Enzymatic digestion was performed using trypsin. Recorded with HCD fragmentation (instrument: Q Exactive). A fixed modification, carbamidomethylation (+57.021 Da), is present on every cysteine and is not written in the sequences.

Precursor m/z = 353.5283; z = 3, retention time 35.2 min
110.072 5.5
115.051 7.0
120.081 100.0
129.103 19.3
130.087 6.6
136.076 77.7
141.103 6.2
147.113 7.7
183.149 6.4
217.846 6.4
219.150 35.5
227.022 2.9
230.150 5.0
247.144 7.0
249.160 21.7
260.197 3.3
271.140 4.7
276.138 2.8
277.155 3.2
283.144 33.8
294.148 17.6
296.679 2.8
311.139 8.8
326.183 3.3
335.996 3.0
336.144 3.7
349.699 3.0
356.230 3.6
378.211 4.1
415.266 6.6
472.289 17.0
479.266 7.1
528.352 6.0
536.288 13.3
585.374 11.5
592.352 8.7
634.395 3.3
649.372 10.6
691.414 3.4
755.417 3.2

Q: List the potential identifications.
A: VFYLK[+114.0429]M[+15.9949]K [secure]

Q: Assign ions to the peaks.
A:
ion	m/z
y1	147.113
y2	294.148
y3	536.288
y4	649.372
b2	247.144
y1-H2O	129.103
y1-NH3	130.087
y2-CH4SO	230.150
y2-H2O	276.138
y3-CH4SO	472.289
y4-CH4SO	585.374
a2	219.150
YL-CO internal	249.160
YL internal	277.155
FY-CO internal	283.144
FY internal	311.139
LK[+114.0429] internal	356.230
immonium F	120.081
immonium Y	136.076